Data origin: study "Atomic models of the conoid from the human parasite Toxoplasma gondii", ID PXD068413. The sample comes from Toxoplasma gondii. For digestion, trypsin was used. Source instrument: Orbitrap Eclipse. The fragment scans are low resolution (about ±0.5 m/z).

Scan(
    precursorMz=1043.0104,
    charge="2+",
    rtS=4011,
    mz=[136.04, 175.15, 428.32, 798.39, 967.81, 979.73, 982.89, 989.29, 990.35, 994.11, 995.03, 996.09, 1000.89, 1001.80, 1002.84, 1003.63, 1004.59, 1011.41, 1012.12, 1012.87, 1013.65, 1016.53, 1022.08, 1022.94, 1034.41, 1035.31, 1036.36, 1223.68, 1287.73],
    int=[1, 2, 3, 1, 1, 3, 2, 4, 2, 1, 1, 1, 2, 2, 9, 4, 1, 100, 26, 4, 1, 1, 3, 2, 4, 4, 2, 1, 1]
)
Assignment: REGIM[Oxidation]SLYTGYPTYYVR [0.60]
Neutral mass: 2084.006 Da
Ions assigned: 175.15 = y1, 798.39 = y6, 428.32 = a4, 136.04 = imm. Y